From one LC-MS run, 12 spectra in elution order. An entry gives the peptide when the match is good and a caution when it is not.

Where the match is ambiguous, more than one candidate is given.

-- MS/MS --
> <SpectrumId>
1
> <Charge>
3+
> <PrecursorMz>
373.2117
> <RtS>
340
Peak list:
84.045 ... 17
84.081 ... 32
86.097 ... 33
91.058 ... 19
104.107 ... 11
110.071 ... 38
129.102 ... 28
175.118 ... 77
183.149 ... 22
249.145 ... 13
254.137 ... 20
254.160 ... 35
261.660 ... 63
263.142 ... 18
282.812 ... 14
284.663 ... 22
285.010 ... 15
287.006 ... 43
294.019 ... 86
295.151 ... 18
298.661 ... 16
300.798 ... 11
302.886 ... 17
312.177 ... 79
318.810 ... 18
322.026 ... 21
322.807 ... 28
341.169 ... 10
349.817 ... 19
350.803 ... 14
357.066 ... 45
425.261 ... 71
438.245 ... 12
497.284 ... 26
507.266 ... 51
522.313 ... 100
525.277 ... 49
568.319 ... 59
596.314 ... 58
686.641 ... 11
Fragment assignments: 175.118: y1 +R, 312.177: y2 +H, 425.261: y3 +L, 522.313: y4 +P, 261.660: y4++, 254.160: b2 +PR, 438.245: b4 +PS, 525.277: b5 +S, 263.142: b5++, 596.314: b6 +A, 298.661: b6++, 295.151: y2-NH3, 507.266: b5-H2O, 254.137: b5-H2O++, 497.284: a5, 568.319: a6, 86.097: L/I immonium, 110.071: H immonium
Call: PRPSSAPLHR [secure, 99%]

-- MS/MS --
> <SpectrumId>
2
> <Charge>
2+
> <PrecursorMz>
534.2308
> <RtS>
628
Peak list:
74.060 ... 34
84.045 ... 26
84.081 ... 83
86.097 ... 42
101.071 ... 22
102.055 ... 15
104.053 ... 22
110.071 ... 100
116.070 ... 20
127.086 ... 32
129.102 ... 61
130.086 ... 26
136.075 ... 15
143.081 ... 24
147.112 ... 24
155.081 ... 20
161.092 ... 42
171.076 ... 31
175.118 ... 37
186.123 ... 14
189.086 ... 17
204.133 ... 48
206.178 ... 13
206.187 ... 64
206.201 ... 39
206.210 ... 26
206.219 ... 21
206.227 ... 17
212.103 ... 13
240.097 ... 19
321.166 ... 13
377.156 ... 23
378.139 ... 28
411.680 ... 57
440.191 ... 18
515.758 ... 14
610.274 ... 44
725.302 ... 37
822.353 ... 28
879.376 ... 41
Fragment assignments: 175.118: y1 +R, 610.274: y4 +C(pam)NF, 725.302: y5 +D, 822.353: y6 +P, 411.680: y6++, 879.376: y7 +G, 440.191: y7++, 189.086: b2 +TS, 171.076: b2-H2O, 74.060: a1, 161.092: a2
Call: TSGPDC(pam)NFR [favoured, 70%]

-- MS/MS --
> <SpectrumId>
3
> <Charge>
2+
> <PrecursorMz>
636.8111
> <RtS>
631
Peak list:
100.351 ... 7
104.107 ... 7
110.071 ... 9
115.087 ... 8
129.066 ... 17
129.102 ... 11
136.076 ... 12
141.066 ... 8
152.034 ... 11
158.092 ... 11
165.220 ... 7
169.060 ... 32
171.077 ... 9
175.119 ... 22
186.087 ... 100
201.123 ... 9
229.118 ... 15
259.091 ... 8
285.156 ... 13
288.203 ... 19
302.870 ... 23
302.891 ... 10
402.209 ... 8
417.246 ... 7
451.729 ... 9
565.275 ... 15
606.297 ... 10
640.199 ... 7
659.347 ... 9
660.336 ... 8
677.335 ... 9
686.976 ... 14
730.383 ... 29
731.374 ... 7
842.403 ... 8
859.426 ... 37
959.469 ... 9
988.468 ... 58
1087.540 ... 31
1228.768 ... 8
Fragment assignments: 175.119: y1 +R, 288.203: y2 +L, 417.246: y3 +E, 659.347: y5 +NQ, 730.383: y6 +A, 859.426: y7 +Q(deam), 988.468: y8 +E, 1087.540: y9 +V, 186.087: b2 +GQ, 285.156: b3 +V, 842.403: y7-NH3, 169.060: b2-NH3, 158.092: a2, 201.123: int VE-CO, 229.118: int VE, 259.091: int EQ(deam)
Call: GQVEQ(deam)ANQELR [favoured, 80%]; or GQVEQANQ(deam)ELR [outside chance, 10%]; or GQVEQAN(deam)QELR [outside chance, 10%]
The site of the modification is ambiguous.

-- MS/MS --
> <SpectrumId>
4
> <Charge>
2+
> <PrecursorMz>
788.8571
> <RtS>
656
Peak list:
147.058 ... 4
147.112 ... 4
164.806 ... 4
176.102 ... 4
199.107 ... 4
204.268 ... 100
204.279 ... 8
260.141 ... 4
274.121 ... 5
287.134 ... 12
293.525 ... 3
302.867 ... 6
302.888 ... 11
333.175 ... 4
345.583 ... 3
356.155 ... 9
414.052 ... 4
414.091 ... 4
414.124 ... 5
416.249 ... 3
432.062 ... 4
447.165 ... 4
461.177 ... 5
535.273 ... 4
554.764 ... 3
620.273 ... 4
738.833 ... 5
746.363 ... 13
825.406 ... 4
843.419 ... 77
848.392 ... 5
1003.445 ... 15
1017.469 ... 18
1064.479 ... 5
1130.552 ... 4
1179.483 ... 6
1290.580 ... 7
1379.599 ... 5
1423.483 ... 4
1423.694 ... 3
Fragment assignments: 147.112: y1 +K, 333.175: y3 +GE, 535.273: y5 +TT, 746.363: y7 +PN, 843.419: y8 +P, 1017.469: y9 +C(pam), 1130.552: y10 +I, 1290.580: y11 +C(cam), 287.134: b3 +TGQ, 447.165: b4 +C(cam), 825.406: y8-H2O
Call: TGQC(cam)IC(pam)PPNTTGEK [probable, 90%]

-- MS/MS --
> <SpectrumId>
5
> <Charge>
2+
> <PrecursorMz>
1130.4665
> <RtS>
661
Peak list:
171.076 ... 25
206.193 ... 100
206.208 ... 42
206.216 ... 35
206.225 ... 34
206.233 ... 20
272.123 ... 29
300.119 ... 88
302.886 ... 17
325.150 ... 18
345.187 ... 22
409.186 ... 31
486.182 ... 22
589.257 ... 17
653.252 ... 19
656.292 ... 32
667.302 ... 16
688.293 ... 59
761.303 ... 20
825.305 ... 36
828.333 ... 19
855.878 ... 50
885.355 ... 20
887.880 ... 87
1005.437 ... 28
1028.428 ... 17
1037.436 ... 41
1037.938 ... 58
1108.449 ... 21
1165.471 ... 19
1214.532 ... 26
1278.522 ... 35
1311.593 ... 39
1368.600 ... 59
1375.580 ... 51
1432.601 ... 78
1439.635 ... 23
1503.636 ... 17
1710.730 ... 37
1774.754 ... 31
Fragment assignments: 409.186: y3 +SM(ox)R, 653.252: y5 +ED, 825.305: y7 +GD, 1108.449: y10 +PSV, 1165.471: y11 +G, 1278.522: y12 +P(ox), 1375.580: y13 +P, 688.293: y13++, 1432.601: y14 +G, 1503.636: y15 +A, 1774.754: y18 +P(ox)GT, 887.880: y18++, 1037.436: y21++ +P(ox)GE, 300.119: b3 +GEP(ox), 486.182: b5 +GE, 828.333: b9, 885.355: b10 +G, 345.187: y3-CH4SO, 589.257: y5-CH4SO, 761.303: y7-CH4SO, 1214.532: y12-CH4SO, 656.292: y13-CH4SO++, 1368.600: y14-CH4SO, 1439.635: y15-CH4SO, 855.878: y18-CH4SO++, 1005.437: y21-CH4SO++, 1028.428: y21-H2O++, 272.123: a3, 171.076: int P(ox)G, 325.150: int GPP(ox)G, 1037.938: y21++ M+1
Call: GEP(ox)GEP(ox)GTAGPP(ox)GPSVGDEDSM(ox)R [favoured, 70%]

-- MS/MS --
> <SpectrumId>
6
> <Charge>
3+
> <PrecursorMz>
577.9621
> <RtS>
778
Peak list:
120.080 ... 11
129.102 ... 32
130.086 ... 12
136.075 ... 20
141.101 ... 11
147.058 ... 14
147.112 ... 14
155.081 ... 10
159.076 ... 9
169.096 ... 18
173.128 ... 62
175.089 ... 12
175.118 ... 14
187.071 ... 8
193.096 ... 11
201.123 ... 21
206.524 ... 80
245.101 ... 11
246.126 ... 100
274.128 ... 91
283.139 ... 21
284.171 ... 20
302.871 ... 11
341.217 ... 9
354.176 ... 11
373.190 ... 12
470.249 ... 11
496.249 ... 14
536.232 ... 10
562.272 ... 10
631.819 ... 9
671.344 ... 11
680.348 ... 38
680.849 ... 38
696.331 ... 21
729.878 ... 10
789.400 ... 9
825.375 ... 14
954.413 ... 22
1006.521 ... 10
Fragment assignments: 147.112: y1 +K, 284.171: y2 +H, 1006.521: y8, 680.348: y12++, 729.878: y13++ +V, 373.190: b3 +C(pam)VV, 631.819: b12++, 129.102: y1-H2O, 130.086: y1-NH3, 671.344: y12-H2O++, 147.058: a1, 246.126: a2, 283.139: int PGQ, 354.176: int PGQA, 562.272: int PGQAHA, 680.849: y12++ M+1
Call: C(pam)VVPGQAHAQVTWHK [favoured, 75%]

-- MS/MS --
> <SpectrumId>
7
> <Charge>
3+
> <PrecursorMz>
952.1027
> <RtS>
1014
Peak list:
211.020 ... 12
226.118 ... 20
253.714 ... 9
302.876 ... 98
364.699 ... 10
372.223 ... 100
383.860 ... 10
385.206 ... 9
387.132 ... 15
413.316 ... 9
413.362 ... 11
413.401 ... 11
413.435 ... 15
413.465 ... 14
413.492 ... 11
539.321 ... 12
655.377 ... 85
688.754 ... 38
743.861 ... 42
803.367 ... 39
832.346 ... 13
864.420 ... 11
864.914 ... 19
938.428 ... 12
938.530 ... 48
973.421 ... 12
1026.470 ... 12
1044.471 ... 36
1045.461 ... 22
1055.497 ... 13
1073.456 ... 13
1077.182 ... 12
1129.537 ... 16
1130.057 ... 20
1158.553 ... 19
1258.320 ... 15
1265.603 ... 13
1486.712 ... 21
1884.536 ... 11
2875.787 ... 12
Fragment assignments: -
Call: unknown

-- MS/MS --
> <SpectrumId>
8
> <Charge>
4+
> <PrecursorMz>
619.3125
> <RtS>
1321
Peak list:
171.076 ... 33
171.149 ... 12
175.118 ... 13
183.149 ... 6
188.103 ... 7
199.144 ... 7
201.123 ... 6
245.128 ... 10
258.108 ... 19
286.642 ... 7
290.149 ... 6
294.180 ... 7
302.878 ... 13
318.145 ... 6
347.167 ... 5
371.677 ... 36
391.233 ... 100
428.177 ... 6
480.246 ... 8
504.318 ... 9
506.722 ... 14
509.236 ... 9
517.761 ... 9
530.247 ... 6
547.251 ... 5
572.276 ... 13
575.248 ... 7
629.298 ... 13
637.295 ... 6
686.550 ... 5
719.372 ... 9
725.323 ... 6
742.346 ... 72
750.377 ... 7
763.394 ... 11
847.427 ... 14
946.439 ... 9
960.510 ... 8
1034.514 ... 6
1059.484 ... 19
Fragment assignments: 175.118: y1 +R, 347.167: y3 +GD, 572.276: y5 +PQ, 286.642: y5++, 629.298: y6 +G, 742.346: y7 +P(ox), 371.677: y7++, 946.439: y9 +GF, 1059.484: y10 +P(ox), 530.247: y10++, 199.144: b2 +VV, 725.323: y7-NH3, 504.318: b5-H2O, 171.149: a2, 171.076: int P(ox)G, 258.108: int P(ox)GS, 318.145: int P(ox)GF, 428.177: int P(ox)GSP(ox)G, 509.236: int P(ox)GPP(ox)GA, 575.248: int P(ox)GSP(ox)GF
Call: VVPLP(ox)GPP(ox)GAAGLP(ox)GSP(ox)GFP(ox)GPQGDR [outside chance, 25%]

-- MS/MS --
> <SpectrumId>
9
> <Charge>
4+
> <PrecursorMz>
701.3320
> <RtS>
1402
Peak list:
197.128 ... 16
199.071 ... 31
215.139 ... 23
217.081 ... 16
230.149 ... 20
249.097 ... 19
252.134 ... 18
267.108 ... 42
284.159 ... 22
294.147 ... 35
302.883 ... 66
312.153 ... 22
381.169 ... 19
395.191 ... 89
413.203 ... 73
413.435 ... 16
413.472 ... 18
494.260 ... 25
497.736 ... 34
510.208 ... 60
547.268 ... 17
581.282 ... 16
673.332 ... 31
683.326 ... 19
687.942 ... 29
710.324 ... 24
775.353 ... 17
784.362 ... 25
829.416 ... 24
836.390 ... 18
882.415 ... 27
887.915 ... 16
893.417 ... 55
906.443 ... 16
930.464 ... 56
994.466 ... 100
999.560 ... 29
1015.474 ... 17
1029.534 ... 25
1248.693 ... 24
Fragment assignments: 294.147: y2 +M(ox)K, 673.332: y5 +HLE, 836.390: y6 +Y, 893.417: y7 +G, 994.466: y8 +T, 497.736: y8++, 547.268: y9++ +V, 683.326: y13++, 784.362: y15++ +SN(deam), 882.415: y17++ +PV, 1015.474: y19++ +HE, 217.081: b2 +ES, 230.149: y2-CH4SO, 829.416: y7-CH4SO, 930.464: y8-CH4SO, 1029.534: y9-CH4SO, 775.353: y15-H2O++, 199.071: b2-H2O, 312.153: b3-H2O, 413.203: b4-H2O, 710.324: b13-H2O++, 197.128: int PV, 215.139: int IT, 249.097: int HE-H2O, 267.108: int HE, 284.159: int PVS, 381.169: int GWH, 510.208: int GWHE
Call: ESITVGWHEPVSN(deam)GGSAVTGYHLEM(ox)K [probable, 85%]

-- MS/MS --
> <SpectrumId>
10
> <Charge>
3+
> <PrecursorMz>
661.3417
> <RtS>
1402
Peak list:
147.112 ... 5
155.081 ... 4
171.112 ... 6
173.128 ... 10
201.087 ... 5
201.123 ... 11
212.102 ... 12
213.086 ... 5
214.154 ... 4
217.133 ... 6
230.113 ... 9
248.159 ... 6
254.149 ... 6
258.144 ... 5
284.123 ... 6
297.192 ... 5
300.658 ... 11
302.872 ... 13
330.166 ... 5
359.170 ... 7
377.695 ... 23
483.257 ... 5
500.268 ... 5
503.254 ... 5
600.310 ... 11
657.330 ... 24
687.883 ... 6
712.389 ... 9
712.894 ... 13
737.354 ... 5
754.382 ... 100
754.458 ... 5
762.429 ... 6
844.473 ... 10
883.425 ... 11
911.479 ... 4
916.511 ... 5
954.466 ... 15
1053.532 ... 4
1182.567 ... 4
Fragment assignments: 503.254: y5, 600.310: y6 +P, 300.658: y6++, 657.330: y7 +G, 754.382: y8 +P, 377.695: y8++, 883.425: y9 +Q(deam), 954.466: y10 +A, 1053.532: y11 +V, 1182.567: y12 +E, 230.113: b3 +AAS, 737.354: y8-NH3, 212.102: b3-H2O, 483.257: b6-H2O, 911.479: b10-H2O, 155.081: int PG, 171.112: int AV, 173.128: int SI-CO, 201.087: int AQ(deam), 201.123: int SI, 258.144: int SAV, 284.123: int Q(deam)PG, 330.166: int SLE
Call: AASISAVSLEVAQ(deam)PGPSSGPR [probable, 90%]

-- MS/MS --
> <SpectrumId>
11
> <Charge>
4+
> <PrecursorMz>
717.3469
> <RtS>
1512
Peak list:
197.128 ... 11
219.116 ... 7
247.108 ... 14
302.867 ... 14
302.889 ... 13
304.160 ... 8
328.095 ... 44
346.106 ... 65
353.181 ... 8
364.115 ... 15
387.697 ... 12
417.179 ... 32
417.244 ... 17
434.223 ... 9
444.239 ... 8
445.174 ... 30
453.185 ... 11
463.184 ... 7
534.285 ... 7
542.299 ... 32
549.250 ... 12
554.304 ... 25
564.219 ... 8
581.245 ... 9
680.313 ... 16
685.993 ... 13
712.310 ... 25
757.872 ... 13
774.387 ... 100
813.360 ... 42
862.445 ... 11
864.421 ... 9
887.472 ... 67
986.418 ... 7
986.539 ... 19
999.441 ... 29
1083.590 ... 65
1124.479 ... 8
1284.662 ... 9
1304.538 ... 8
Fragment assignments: 304.160: y2 +ER, 417.244: y3 +L, 554.304: y4 +H, 774.387: y6 +GY, 387.697: y6++, 887.472: y7 +I, 444.239: y7++, 986.539: y8 +V, 1083.590: y9 +P, 542.299: y9++, 1284.662: y12 +GGS, 862.445: y16++, 364.115: b3 +ESM(ox), 463.184: b4 +V, 346.106: b3-H2O, 445.174: b4-H2O, 1124.479: b9-H2O, 197.128: int PV, 219.116: int M(ox)V-CO, 247.108: int M(ox)V, 453.185: int WHE, 581.245: int QWHE
Call: ESM(ox)VVQWHEPINN(deam)GGSPVIGYHLER at M+1 [favoured, 75%]; or ESM(ox)VVQWHEPIN(deam)NGGSPVIGYHLER at M+1 [outside chance, 10%]

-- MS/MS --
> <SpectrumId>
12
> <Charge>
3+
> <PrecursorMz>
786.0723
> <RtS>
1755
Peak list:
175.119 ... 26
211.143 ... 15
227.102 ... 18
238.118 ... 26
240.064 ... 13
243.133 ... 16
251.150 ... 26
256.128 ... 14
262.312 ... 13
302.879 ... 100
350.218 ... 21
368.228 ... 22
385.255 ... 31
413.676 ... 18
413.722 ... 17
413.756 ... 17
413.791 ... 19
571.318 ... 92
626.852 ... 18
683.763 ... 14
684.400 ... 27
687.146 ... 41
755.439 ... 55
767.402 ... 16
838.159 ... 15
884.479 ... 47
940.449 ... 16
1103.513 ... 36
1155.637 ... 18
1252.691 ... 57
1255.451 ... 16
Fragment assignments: 175.119: y1 +R, 385.255: y3 +PI, 571.318: y5 +GE, 684.400: y6 +L, 755.439: y7 +A, 884.479: y8 +E, 1155.637: y11 +GTL, 1252.691: y12 +P, 626.852: y12++, 251.150: b2 +LH, 350.218: b3 +V, 940.449: b8, 1103.513: b9 +Y, 368.228: y3-NH3, 211.143: int PI, 227.102: int EP, 238.118: int PGT-H2O, 243.133: int LE, 256.128: int PGT
Call: LHVSLM(ox)ENYPGTLEALGEPIR at M+1 [secure, 99%]

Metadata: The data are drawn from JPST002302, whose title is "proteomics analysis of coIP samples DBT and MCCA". Derived from Mus musculus. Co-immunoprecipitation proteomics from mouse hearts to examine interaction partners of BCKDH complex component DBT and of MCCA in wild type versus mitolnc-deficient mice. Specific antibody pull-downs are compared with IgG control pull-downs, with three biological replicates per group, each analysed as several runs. Conditions of this sample: treatment: anti-MCCA antibody pull-down. The protein sample was treated with trypsin for digestion. Instrument and fragmentation method: Q Exactive, HCD.